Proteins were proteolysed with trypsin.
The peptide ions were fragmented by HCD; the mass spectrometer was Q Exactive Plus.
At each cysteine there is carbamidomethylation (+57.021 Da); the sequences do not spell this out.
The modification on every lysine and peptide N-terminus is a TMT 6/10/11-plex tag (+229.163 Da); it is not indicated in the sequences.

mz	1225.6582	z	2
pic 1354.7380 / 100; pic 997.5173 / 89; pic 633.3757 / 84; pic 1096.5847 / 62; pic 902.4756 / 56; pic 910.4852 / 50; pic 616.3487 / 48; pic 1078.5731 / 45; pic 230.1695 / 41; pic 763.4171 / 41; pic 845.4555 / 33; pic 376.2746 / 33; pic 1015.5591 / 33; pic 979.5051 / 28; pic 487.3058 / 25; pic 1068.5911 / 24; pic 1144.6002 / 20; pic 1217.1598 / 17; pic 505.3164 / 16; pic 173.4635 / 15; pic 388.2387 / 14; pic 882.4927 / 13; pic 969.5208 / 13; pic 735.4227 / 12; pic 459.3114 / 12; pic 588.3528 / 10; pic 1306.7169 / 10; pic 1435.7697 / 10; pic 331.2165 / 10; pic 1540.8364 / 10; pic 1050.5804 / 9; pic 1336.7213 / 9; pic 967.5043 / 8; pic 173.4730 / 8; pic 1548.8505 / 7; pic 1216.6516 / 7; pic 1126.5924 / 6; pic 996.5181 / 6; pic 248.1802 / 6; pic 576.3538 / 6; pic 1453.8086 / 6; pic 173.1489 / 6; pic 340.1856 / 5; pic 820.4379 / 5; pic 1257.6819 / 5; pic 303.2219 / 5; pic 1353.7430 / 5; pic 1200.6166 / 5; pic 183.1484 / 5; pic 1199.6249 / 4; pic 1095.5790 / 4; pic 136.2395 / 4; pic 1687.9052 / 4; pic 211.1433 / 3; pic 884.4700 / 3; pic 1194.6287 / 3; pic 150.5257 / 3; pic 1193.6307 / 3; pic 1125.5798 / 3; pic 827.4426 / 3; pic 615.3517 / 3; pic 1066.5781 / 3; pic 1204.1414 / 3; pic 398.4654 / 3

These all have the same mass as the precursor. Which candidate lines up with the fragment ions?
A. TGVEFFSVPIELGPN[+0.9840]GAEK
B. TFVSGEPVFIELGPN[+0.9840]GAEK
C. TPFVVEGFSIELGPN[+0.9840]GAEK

A
A count of matched b and y ions gives 25 for A, 14 for B and 14 for C.

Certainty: 99%
What each peak is: 1354.7380: y11, 997.5173: b7, 633.3757: y4, 1096.5847: b8, 902.4756: y7, 910.4852: b6, 616.3487: b4, 1078.5731: b8-H2O, 230.1695: tag ion, 763.4171: b5, 845.4555: y6, 376.2746: y1, 1015.5591: y8, 979.5051: b7-H2O, 487.3058: b3, 1068.5911: a8, 1144.6002: y9, 1217.1598: p-H2O²⁺ iso1, 505.3164: y2, 388.2387: b2, 882.4927: a6, 969.5208: a7, 735.4227: a5, 459.3114: a3, 588.3528: a4, 1306.7169: b10, 1435.7697: b11, 331.2165: b1, 1540.8364: y13, 1336.7213: y11-H2O, 1548.8505: b12, 1216.6516: p-H2O²⁺, 1126.5924: y9-H2O, 576.3538: y3, 1453.8086: y12, 340.1856: int PIE, 1257.6819: y10, 303.2219: a1, 183.1484: int PI-CO, 1687.9052: y14, 211.1433: int PI, 884.4700: y7-H2O, 1194.6287: b9 iso1, 1193.6307: b9, 827.4426: y6-H2O